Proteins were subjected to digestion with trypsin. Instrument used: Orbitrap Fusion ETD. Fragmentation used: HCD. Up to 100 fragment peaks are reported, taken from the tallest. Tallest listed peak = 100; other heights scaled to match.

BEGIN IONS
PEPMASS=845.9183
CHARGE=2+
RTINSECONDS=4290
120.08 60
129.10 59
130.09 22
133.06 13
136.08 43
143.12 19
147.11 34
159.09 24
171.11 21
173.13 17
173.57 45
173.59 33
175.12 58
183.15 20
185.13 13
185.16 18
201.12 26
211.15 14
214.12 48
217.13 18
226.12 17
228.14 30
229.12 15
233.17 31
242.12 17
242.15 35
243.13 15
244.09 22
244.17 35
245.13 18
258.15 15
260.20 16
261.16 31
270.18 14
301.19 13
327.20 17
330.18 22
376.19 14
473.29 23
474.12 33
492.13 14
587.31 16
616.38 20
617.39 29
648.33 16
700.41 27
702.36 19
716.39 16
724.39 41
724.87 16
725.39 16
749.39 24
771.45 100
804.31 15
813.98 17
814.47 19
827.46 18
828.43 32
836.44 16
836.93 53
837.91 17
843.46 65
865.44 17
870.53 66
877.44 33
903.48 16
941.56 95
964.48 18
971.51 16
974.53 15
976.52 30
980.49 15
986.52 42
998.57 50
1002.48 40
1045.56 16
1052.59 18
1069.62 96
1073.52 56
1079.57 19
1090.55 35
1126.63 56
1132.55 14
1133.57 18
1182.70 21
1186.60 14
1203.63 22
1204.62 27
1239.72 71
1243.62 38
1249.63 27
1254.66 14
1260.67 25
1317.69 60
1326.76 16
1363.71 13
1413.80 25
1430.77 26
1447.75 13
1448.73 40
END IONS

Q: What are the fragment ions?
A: 175.12 = y1 | 228.14 = int GGI | 242.15 = int AVA | 258.15 = int SGL | 473.29 = y5 | 492.13 = b5-NH3 | 700.41 = y7 | 771.45 = y8 | 804.31 = b8-NH3 | 836.93 = precursor-H2O++ | 870.53 = y9 | 941.56 = y10 | 1052.59 = y11-NH3 | 1069.62 = y11 | 1182.70 = y12 | 1239.72 = y13 | 1326.76 = y14 | 1413.80 = y15

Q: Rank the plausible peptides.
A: QC[Methylthio]SSGLQAVANIAGGIR
Probability correct: 99%

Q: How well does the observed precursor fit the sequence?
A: Expected m/z 845.9218; deviation -4.1 ppm.

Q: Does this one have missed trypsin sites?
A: It has none.

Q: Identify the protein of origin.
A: 3-ketoacyl-CoA thiolase A, peroxisomal (Acaa1a, Q921H8), residues 122 to 138; number of other genes with the same peptide: 1.